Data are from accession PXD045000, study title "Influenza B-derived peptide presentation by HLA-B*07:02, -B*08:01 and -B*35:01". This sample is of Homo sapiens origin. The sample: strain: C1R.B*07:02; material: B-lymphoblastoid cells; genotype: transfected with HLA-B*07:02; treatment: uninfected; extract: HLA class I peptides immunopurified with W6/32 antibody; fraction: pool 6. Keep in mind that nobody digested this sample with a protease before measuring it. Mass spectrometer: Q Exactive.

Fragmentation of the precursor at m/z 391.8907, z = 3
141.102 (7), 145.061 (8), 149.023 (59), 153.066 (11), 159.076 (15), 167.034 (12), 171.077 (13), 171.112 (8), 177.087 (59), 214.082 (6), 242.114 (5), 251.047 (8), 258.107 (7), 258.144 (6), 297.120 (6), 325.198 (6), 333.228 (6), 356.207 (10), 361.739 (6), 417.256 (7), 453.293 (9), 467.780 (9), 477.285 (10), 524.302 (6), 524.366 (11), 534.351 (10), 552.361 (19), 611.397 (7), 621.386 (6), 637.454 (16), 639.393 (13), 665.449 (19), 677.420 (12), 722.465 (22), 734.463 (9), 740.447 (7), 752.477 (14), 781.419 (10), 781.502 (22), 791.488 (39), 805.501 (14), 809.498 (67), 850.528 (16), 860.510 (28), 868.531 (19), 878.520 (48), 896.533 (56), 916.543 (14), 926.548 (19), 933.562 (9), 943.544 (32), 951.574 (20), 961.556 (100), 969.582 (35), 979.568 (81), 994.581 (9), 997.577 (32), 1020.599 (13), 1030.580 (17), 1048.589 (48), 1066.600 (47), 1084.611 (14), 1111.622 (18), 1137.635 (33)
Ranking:
* APRKVLGSSTSA [firm, 99%]
Calculated mass: 1172.6513 Da
Share of listed intensity explained: 52%
Protein match: PCNA-associated factor (PCLAF, Q15004)
Position in protein: 21-32
Taxon: Homo sapiens
Observed mass: 1172.650 Da
Order taken from the database: A1-R3
What each peak is: 141.10 = a2, 145.06 = int(GS), 159.08 = y2-H2O, 171.11 = int(LG), 177.09 = y2, 258.14 = int(LGS), 325.20 = b3, 333.23 = b6(2+), 361.74 = b7(2+), 453.29 = b4, 524.37 = a5, 534.35 = b5-H2O, 552.36 = b5, 637.45 = a6, 665.45 = b6, 722.47 = b7, 781.50 = a8, 791.49 = b8-H2O, 809.50 = b8, 868.53 = a9, 878.52 = b9-H2O, 896.53 = b9, 969.58 = a10, 979.57 = b10-H2O, 997.58 = b10, 1066.60 = b11-H2O, 1084.61 = b11